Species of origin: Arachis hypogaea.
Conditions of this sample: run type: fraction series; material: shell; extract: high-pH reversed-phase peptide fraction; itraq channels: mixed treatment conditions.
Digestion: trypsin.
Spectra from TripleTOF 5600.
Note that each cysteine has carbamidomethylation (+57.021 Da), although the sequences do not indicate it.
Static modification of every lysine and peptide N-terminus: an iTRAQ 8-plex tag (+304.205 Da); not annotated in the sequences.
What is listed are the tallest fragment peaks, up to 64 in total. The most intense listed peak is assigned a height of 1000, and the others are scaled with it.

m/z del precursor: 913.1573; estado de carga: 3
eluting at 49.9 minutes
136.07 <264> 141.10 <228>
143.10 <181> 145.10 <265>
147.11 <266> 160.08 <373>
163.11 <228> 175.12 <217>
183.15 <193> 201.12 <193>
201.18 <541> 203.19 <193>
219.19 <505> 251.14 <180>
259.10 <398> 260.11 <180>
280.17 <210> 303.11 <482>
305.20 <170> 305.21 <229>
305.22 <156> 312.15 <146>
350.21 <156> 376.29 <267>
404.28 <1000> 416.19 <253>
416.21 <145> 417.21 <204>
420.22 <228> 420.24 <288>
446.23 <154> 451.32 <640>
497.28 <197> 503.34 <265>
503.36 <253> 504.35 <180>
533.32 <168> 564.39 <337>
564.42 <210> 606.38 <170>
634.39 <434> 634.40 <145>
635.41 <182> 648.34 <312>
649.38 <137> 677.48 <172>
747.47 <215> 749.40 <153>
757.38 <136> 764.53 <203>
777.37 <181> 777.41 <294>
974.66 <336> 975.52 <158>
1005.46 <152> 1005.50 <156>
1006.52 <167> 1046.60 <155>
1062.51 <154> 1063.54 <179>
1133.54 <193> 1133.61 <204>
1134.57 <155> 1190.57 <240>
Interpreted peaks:
305.21 cleaved tag
420.24 b1
451.32 y1
533.32 b2
564.39 y2
648.34 b3
677.48 y3
764.53 y4
974.66 y6
1005.50 b6
1062.51 b7
1133.54 b8
1190.57 b9
Sequence: DLDELDGAGEEVESPLSLLK (0.99)
Modifications: only the fixed ones; Elemental formula: C105[13C]14H197N27[15N]2O43; Calculated mass: 2736.4530 Da; Mass error: -1.1 ppm; Measured neutral mass: 2736.450 Da